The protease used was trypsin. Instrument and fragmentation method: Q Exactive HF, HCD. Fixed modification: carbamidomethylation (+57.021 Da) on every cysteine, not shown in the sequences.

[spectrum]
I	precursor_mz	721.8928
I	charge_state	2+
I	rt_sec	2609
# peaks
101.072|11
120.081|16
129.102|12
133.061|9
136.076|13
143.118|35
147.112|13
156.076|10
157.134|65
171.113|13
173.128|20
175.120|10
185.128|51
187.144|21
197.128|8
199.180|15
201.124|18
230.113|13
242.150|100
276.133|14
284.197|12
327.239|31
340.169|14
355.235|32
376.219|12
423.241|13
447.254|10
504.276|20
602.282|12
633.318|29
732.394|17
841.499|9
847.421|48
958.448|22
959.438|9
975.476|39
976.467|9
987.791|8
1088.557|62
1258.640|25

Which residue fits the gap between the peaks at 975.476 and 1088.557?
The observed gap, 113.081, agrees with the residue mass of leucine or isoleucine (L/I), 113.084.

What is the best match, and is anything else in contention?
AIGILQDVEGAGTAK (very high, 99%)

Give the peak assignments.
242.150 b3 | 157.134 a2 | 1088.557 y11 | 185.128 b2 | 847.421 y9 | 975.476 y10 | 143.118 int IG-28 | 355.235 b4 | 327.239 a4 | 633.318 y7 | 1258.640 y13 | 958.448 y10-17 | 504.276 y6 | 201.124 y2-17 | 732.394 y8 | 147.112 y1 | 230.113 int AGT | 171.113 int IG | 129.102 y1-18 | 284.197 int IGI | 376.219 y4 | 101.072 imm(Q) | 447.254 y5

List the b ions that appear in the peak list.
b2, b3 and b4.

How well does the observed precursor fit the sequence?
Compared with the calculated m/z (721.8961), the error amounts to -4.6 ppm.

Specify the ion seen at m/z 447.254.
The signal at m/z 447.254 corresponds to y5, namely the last 5 residues (AGTAK), charge 1+.